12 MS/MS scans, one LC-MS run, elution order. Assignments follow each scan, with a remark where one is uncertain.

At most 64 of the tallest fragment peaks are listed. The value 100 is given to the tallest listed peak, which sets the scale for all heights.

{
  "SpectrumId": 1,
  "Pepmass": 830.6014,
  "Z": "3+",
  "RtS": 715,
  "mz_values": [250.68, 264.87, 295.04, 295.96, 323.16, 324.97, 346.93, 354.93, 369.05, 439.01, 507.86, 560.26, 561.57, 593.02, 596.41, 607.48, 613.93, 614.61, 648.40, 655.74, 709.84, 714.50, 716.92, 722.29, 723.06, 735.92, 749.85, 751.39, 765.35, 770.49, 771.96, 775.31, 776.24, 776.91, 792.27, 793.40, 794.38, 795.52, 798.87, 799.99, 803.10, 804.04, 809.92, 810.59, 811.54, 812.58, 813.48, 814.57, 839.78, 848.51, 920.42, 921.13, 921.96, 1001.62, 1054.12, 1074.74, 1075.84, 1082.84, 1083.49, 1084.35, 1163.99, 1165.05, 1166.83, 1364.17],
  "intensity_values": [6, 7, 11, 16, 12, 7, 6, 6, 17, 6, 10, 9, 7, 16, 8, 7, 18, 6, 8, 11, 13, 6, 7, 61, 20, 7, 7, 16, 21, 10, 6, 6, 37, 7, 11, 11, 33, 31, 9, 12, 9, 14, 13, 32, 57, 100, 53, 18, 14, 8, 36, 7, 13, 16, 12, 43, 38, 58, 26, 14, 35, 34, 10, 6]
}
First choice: unassigned
Neutral mass: 2488.782 Da

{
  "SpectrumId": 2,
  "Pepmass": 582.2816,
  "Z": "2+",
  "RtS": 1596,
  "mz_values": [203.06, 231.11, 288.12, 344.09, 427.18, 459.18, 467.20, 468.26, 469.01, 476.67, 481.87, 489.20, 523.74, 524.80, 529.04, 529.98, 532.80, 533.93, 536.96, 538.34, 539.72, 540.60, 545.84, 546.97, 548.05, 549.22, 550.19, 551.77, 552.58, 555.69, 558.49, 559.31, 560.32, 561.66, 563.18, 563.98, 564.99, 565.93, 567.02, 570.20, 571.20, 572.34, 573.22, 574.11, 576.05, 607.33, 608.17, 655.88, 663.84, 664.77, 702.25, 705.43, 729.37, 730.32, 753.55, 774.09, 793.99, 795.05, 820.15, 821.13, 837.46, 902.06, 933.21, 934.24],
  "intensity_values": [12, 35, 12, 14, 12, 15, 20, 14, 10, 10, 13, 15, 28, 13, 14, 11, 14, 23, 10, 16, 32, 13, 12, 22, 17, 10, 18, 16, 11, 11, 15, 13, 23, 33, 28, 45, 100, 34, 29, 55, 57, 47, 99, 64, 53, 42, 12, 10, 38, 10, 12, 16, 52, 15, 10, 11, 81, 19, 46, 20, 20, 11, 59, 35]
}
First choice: TELDESSNIR [high]
Modified residues: none | Precursor error: +1.8 ppm | Bond coverage: 6 of 9 | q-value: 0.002 | Neutral mass: 1162.549 Da
What each peak is:
  573.22 precursor-H2O++
  933.21 y(8)
  576.05 y(5)
  820.15 y(7)
  231.11 b(2)
  934.24 y(8) isotope
  821.13 y(7) isotope
  467.20 y(8)++
  459.18 b(4)
  489.20 y(4)
  344.09 b(3)
  288.12 y(2)

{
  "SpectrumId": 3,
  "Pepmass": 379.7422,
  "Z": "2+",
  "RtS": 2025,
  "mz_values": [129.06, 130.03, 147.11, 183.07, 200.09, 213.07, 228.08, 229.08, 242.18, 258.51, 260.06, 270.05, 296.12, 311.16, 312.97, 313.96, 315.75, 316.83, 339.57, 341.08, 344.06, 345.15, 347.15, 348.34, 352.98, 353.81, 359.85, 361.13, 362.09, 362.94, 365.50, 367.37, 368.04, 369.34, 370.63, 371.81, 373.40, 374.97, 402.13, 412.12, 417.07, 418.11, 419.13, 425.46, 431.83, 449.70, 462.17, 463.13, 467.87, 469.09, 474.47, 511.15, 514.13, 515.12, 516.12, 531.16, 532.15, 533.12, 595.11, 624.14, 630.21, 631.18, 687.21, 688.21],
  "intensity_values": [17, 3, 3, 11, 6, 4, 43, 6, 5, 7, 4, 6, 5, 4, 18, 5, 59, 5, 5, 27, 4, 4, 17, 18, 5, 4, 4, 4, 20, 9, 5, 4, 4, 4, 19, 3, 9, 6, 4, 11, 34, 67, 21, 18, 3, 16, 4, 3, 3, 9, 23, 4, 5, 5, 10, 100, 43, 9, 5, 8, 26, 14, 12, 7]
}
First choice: AGVLASLK [high]
Modified residues: none | Precursor error: +0.1 ppm | Bond coverage: 7 of 7 | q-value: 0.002 | Neutral mass: 757.470 Da
What each peak is:
  531.16 y(5)
  418.11 y(4)
  315.75 y(6)++
  228.08 b(3)
  532.15 y(5) isotope
  341.08 b(4)
  630.21 y(6)
  419.13 y(4) isotope
  370.63 precursor-H2O++
  347.15 y(3)
  129.06 b(2) or y(1)-H2O
  631.18 y(6) isotope
  687.21 y(7)
  412.12 b(5)
  200.09 a(3)
  260.06 y(2)
  147.11 y(1)

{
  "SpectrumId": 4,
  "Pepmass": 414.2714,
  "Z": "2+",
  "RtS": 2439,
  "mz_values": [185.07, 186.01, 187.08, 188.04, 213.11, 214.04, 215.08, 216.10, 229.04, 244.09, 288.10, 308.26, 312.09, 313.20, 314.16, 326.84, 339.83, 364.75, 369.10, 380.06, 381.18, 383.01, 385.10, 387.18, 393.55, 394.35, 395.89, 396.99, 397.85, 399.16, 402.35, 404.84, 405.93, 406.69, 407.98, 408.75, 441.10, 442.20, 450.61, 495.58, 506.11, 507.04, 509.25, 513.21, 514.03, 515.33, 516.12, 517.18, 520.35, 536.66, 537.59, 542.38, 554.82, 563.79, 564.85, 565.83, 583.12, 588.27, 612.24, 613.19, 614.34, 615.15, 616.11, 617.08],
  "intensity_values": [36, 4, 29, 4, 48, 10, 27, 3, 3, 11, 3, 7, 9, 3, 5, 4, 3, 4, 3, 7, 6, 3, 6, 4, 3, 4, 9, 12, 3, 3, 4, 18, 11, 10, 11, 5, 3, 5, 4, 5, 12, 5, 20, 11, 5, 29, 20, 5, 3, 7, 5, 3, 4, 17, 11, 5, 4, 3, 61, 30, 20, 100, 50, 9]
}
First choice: VIVEVLR [low]
Neutral mass: 826.528 Da
What each peak is:
  615.15 y(5)
  616.11 y(5) isotope
  213.11 b(2)
  185.07 a(2)
  312.09 b(3)
  387.18 y(3)
  288.10 y(2)
  441.10 b(4)

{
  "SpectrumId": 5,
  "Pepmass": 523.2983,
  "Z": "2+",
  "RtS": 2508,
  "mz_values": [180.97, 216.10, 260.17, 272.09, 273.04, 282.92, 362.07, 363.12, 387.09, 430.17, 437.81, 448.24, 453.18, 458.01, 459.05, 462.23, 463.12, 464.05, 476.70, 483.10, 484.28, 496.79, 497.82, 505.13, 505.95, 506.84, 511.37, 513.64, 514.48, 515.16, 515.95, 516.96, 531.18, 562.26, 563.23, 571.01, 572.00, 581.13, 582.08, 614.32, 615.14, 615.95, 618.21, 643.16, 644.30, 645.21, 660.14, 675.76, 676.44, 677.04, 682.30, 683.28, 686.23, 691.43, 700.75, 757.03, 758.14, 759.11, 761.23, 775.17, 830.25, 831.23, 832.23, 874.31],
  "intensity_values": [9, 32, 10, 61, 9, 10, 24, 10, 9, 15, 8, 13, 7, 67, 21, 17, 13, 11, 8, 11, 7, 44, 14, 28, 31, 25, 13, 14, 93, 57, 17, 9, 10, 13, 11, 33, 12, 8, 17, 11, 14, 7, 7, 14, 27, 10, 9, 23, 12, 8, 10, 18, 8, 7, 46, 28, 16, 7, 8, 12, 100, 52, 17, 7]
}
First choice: SQGELTGILK [moderate]
Neutral mass: 1044.582 Da
What each peak is:
  830.25 y(8)
  514.48 precursor-H2O++
  515.16 b(5)
  831.23 y(8) isotope
  216.10 b(2)
  644.30 y(6)
  430.17 y(4)
  531.18 y(5)
  260.17 y(2)
  645.21 y(6) isotope
  387.09 y(7)++
  273.04 b(3)

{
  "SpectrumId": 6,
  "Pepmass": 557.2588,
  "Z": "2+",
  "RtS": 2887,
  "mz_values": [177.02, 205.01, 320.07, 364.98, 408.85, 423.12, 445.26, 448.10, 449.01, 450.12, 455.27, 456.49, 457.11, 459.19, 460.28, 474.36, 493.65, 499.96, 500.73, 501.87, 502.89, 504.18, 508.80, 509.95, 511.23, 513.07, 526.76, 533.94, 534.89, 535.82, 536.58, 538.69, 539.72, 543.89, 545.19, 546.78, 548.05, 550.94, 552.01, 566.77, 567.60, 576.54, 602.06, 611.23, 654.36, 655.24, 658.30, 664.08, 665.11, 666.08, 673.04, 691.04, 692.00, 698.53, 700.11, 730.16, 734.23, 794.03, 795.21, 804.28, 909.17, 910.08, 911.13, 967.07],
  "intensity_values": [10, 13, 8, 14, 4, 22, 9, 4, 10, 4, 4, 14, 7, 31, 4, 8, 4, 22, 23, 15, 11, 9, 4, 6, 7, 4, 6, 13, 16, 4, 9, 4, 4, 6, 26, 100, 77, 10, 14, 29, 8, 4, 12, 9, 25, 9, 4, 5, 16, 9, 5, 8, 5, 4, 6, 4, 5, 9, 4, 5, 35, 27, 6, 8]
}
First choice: GFDEIEFEK [high]
Modified residues: none | Precursor error: +0.4 ppm | Bond coverage: 6 of 8 | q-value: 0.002 | Neutral mass: 1112.503 Da
What each peak is:
  548.05 precursor-H2O++
  909.17 y(7)
  423.12 y(3)
  665.11 y(5)
  552.01 y(4)
  205.01 b(2)
  177.02 a(2)
  449.01 b(4)
  794.03 y(6)
  666.08 y(5) isotope
  320.07 b(3)
  691.04 b(6)
  967.07 b(8)
  673.04 b(6)-H2O
  795.21 y(6) isotope
  455.27 y(7)++
  450.12 b(4) isotope

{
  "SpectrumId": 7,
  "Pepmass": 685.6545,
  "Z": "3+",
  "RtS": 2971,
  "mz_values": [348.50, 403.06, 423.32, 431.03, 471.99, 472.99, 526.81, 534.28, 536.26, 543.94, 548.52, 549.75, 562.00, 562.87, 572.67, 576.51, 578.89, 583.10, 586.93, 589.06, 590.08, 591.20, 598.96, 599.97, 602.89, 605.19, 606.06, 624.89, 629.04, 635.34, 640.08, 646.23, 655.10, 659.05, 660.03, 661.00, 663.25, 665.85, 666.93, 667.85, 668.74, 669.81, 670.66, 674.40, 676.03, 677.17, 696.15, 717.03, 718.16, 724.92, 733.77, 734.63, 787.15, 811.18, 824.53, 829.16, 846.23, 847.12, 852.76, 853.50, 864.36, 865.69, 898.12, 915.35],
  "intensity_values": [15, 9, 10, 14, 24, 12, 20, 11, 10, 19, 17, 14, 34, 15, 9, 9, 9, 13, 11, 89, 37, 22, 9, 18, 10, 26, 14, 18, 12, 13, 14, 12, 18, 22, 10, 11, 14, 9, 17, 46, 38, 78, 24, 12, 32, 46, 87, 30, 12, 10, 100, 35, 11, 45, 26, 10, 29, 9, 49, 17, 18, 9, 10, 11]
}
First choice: no confident match
Neutral mass: 2053.942 Da

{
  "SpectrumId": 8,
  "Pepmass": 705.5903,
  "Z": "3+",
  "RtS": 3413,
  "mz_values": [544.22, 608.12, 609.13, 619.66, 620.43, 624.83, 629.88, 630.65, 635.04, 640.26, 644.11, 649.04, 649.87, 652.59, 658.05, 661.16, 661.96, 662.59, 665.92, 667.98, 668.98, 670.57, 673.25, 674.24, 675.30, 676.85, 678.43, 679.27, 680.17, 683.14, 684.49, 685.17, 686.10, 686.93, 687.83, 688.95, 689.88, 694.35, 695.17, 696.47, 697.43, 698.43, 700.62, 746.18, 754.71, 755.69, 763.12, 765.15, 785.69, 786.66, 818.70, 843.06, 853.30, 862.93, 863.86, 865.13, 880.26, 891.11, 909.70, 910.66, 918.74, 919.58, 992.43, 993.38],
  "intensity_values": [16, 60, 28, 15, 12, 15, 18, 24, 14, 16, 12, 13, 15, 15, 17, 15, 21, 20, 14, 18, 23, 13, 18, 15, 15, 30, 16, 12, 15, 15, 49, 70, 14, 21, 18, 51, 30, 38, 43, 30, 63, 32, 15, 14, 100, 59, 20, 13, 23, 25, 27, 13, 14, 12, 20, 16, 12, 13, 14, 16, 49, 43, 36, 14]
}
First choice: no peptide assigned
Neutral mass: 2113.749 Da

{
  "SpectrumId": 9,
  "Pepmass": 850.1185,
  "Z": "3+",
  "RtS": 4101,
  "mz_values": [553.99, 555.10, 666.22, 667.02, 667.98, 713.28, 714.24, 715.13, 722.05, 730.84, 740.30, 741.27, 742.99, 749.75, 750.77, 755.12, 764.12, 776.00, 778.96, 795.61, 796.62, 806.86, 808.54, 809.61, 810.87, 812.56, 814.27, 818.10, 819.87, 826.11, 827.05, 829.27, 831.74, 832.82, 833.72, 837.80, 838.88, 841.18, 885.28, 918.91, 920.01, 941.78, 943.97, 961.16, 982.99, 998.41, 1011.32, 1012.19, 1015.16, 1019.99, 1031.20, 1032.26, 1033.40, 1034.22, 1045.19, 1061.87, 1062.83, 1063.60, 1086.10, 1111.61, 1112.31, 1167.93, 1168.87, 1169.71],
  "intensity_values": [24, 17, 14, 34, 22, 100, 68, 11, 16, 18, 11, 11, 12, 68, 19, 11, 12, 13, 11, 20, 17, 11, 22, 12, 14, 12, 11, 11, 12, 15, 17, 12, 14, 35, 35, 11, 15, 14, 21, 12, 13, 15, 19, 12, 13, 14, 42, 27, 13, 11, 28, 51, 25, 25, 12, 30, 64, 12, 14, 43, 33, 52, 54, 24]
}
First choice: NVLVTGGAGYIGSHTTLQLLEGGYK [very high]
Modified residues: none | Precursor error: +0.1 ppm | Bond coverage: 7 of 24 | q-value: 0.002 | Neutral mass: 2547.334 Da
What each peak is:
  1167.93 y(23)++
  1111.61 y(22)++
  1011.32 y(20)++
  1061.87 y(21)++
  666.22 y(6)
  982.99 y(19)++
  918.91 y(17)++

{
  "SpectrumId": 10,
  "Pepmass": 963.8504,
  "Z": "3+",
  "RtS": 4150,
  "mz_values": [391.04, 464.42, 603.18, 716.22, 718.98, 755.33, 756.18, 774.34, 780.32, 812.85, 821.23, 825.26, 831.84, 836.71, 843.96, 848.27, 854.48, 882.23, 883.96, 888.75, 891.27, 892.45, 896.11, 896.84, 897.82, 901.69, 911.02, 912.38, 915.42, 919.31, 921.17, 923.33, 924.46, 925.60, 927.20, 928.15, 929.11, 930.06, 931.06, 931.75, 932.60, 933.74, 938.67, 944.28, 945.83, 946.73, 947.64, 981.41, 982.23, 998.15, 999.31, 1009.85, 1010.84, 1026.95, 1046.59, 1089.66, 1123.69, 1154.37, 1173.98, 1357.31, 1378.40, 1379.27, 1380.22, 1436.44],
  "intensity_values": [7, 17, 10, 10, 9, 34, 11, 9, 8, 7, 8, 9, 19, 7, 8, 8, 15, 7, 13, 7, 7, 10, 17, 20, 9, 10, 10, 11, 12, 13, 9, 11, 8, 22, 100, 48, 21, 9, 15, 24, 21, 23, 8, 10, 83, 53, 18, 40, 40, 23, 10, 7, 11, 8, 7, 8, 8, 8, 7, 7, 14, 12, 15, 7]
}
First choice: MAQGSAPLDGSVLPPSRIVSERQAGLPR [low]
Neutral mass: 2888.529 Da
What each peak is:
  981.41 y(18)++
  755.33 b(16)++
  896.84 y(26)+++
  831.84 y(15)++
  1380.22 y(27)++
  888.75 y(16)++

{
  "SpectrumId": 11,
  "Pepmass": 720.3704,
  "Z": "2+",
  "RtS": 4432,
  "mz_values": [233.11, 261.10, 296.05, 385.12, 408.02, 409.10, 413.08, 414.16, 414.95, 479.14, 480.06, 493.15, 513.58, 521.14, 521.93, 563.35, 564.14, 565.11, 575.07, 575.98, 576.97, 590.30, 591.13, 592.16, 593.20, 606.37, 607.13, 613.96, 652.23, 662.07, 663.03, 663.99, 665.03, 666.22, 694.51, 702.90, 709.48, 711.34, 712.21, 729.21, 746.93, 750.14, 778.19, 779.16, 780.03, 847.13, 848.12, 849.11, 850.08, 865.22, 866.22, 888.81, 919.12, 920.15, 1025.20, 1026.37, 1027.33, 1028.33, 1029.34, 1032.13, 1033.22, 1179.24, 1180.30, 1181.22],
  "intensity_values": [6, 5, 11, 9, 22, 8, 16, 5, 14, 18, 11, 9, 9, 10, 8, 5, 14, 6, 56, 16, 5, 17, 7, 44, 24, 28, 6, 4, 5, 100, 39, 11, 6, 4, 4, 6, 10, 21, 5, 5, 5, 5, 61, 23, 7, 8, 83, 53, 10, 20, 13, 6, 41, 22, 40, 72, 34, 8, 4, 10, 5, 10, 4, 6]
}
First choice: IFFIAWSPDTSR [high]
Modified residues: none | Precursor error: +1.2 ppm | Bond coverage: 6 of 11 | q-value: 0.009 | Neutral mass: 1438.726 Da
What each peak is:
  662.07 y(6)
  848.12 y(7)
  778.19 b(6)
  575.07 y(5)
  849.11 y(7) isotope
  592.16 b(5)
  919.12 y(8)
  663.03 y(6) isotope
  779.16 b(6) isotope
  920.15 y(8) isotope
  408.02 b(3)
  711.34 precursor-H2O++
  865.22 b(7)
  590.30 y(10)++
  575.98 y(5) isotope
  564.14 a(5)
  866.22 b(7) isotope
  521.14 b(4)
  1179.24 y(10)
  493.15 a(4)
  409.10 b(3) isotope
  750.14 a(6)
  1180.30 y(10) isotope

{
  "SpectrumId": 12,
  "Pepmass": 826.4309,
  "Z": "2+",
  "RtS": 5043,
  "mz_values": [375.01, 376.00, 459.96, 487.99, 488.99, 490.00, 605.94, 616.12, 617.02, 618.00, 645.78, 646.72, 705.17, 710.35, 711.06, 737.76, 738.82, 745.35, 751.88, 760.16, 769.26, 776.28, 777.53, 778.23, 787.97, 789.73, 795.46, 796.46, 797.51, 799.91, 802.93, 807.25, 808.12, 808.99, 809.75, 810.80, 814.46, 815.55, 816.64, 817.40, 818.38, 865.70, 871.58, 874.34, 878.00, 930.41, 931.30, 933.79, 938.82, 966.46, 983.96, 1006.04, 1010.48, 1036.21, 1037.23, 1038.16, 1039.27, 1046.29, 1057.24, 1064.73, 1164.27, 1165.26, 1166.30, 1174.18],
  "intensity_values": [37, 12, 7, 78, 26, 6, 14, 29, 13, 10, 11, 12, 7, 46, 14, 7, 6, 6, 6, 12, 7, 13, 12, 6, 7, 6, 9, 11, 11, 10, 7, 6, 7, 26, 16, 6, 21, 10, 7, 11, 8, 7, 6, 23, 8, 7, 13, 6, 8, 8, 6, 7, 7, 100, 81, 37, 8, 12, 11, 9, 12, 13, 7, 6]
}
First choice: none found
Neutral mass: 1650.847 Da

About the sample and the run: Protein digestion was performed with trypsin. MS/MS fragmentation: CID. Fragment m/z values are accurate only to about 0.5.